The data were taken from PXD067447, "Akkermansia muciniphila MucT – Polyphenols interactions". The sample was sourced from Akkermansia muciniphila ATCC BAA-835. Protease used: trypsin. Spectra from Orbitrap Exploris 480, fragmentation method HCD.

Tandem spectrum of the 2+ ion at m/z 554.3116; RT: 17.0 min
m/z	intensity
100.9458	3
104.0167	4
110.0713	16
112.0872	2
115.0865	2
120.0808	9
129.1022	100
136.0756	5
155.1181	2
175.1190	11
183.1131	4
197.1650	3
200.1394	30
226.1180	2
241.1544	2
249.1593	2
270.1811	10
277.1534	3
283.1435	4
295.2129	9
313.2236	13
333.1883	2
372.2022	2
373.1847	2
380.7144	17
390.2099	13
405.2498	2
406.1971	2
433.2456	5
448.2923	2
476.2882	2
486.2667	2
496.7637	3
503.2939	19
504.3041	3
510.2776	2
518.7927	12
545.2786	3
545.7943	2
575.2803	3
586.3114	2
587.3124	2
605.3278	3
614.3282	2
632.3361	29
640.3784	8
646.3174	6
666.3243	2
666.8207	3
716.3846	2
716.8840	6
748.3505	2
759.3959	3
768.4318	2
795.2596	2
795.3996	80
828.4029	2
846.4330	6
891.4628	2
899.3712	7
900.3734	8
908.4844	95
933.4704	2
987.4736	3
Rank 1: AKLYELGGTR
Est. probability: 99%
Modified residues: none
Monoisotopic mass: 1106.6084 Da
Matched intensity: 58%
Taxon: Akkermansia muciniphila
Fragment ions:
100.9458	3	?
104.0167	4	?
110.0713	16	?
112.0872	2	imm. R-NH3
115.0865	2	?
120.0808	9	?
129.1022	100	?
136.0756	5	imm. Y
155.1181	2	?
175.1190	11	y1+
183.1131	4	b2-NH3+
197.1650	3	?
200.1394	30	b2+
226.1180	2	?
241.1544	2	?
249.1593	2	internal-LY-CO
270.1811	10	?
277.1534	3	internal-LY
283.1435	4	?
295.2129	9	b3-H2O+
313.2236	13	b3+
333.1883	2	y3+
372.2022	2	y4-H2O+
373.1847	2	y4-NH3+
380.7144	17	?
390.2099	13	y4+
405.2498	2	internal-KLY
406.1971	2	internal-LYE
433.2456	5	?
448.2923	2	a4+
476.2882	2	b4+
486.2667	2	y5-NH3+
496.7637	3	?
503.2939	19	y5+
504.3041	3	?
510.2776	2	y9-NH3++
518.7927	12	y9++
545.2786	3	?
545.7943	2	parent-NH3++
575.2803	3	?
586.3114	2	?
587.3124	2	?
605.3278	3	b5+
614.3282	2	y6-H2O+
632.3361	29	y6+
640.3784	8	?
646.3174	6	?
666.3243	2	?
666.8207	3	?
716.3846	2	?
716.8840	6	?
748.3505	2	?
759.3959	3	?
768.4318	2	?
795.2596	2	?
795.3996	80	y7+
828.4029	2	?
846.4330	6	?
891.4628	2	y8-NH3+
899.3712	7	?
900.3734	8	?
908.4844	95	y8+
933.4704	2	?
987.4736	3	?